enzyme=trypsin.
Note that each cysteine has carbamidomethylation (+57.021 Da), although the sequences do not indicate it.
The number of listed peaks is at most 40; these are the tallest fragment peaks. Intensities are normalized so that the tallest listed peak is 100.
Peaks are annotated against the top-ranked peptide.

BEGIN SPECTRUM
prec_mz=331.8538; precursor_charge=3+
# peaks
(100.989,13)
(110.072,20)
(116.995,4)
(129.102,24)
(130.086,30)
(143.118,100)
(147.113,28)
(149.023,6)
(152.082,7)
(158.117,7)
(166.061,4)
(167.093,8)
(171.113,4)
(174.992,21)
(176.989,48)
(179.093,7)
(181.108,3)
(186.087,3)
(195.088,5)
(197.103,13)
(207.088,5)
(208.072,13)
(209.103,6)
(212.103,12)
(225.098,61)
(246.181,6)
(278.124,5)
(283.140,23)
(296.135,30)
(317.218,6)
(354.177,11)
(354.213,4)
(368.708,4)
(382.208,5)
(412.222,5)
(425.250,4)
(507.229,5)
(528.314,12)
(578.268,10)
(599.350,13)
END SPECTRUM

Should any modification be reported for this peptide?
The answer is no.

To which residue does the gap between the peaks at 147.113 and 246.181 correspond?
The interval measures 99.068 and matches valine (V), residue mass 99.068.

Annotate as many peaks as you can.
147.113 → y1
246.181 → y2
317.218 → y3
528.314 → y5
599.350 → y6
368.708 → y7^2+
412.222 → y8^2+
171.113 → b2
129.102 → y1-H2O
130.086 → y1-NH3
143.118 → a2
278.124 → int(SHA-H2O)
283.140 → int(APN)
296.135 → int(SHA)
354.177 → int(APNA)
382.208 → int(PNAV)
110.072 → imm(H)

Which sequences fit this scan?
GISHAPNAVK, probability 0.99